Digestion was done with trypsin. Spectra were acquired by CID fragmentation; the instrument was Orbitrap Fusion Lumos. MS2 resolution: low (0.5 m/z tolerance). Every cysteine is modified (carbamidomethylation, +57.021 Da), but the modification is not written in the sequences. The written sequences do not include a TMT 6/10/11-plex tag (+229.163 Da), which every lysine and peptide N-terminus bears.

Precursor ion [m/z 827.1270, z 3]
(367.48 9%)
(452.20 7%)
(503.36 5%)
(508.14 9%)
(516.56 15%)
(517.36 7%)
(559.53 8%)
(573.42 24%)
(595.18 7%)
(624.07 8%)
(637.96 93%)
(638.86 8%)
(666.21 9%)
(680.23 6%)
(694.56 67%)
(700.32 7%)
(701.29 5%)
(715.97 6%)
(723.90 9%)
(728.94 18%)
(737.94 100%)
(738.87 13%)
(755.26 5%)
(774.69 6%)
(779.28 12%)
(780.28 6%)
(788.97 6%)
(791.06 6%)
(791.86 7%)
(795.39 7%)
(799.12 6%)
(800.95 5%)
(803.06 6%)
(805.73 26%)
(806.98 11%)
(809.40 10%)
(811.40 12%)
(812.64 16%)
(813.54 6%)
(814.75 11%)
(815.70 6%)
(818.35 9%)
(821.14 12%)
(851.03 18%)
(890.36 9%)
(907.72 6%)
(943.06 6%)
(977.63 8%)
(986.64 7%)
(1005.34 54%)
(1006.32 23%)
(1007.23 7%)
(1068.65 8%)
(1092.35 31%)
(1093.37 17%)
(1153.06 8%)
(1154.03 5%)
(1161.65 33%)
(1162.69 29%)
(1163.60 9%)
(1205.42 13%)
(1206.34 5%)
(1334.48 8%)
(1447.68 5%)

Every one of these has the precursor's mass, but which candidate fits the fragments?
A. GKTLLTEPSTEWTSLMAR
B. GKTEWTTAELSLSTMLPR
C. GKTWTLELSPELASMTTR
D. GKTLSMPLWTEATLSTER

C
Totals of matched b and y ions: 3 for A, 5 for B, 22 for C and 3 for D.

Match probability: 99%
Peaks accounted for: y4 = 508.14, y5 = 595.18, y6 = 666.21, y7 = 779.28, y9 = 1005.34, y9^2+ = 503.36, y10 = 1092.35, y11 = 1205.42, y12 = 1334.48, y13 = 1447.68, y14^2+ = 774.69, b5^2+ = 516.56, b6^2+ = 573.42, b7^2+ = 637.96, b8^2+ = 694.56, b9^2+ = 737.94, b11^2+ = 851.03, b12^2+ = 907.72, b13^2+ = 943.06, b14^2+ = 986.64, b17^2+ = 1153.06, y8-18 = 890.36, b9-18^2+ = 728.94, p-18^3+ = 821.14, y7 isotope = 780.28, y9 isotope = 1006.32, y10 isotope = 1093.37, y11 isotope = 1206.34